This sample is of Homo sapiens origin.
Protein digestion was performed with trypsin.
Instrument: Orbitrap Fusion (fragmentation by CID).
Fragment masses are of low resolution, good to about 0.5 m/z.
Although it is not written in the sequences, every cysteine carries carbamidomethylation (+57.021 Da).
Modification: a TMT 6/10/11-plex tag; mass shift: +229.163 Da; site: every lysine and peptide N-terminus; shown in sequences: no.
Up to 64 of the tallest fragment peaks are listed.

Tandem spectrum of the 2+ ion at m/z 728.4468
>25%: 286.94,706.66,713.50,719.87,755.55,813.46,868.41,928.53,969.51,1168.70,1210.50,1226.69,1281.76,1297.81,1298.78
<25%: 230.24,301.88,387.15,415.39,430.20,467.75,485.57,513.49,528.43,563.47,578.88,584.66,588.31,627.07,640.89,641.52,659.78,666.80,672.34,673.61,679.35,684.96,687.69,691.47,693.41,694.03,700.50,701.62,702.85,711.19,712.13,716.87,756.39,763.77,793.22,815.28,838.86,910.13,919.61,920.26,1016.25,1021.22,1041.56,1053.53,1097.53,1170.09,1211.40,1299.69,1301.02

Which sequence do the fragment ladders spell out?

The precursor appears at m/z 728.4468 with charge 2+; its neutral mass is 1454.879 Da.

In the y series, reading runs from the C-terminus and begins at water plus a proton (19.018):
y 588.31: +569.29 = a stretch that the mass alone does not identify
y 928.53: +340.22 = a stretch that the mass alone does not identify
y 1041.56: +113.03 = L/I
From the end of the y ladder to the whole peptide (MH+): 414.33 = a mass that would fit A + N, or G + Q, after taking off the terminal +229.16

From the N-terminus, the b series, with one proton (1.007) as its origin:
b 528.43: +527.42 = a stretch that the mass alone does not identify
b 641.52: +113.09 = L/I
b 755.55: +114.03 = N
b 868.41: +112.86 = L/I
b 969.51: +101.10 = T
b 1097.53: +128.02 = Q
b 1168.70: +71.17 = A
b 1281.76: +113.06 = L/I
From the last b ion to the whole peptide (MH+, less water): 156.12 = R

Reading, N- to C-terminus: (414.33 Da)LLNLTQALR (unresolved stretches are given as masses). Read L as L or I.

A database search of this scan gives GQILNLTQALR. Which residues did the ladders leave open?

414.33: (tmt)-GQ, 414.243 by calculation
Its calculated mass is 1454.877 Da, and the precursor gives 1454.879.

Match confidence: 0.99
Fragment ions: 387.15: a2 | 528.43: b3 | 588.31: y5 | 641.52: b4 | 719.87: p-18^2 | 755.55: b5 | 756.39: b5+i | 868.41: b6 | 928.53: y8 | 969.51: b7 | 1041.56: y9 | 1097.53: b8 | 1168.70: b9 | 1281.76: b10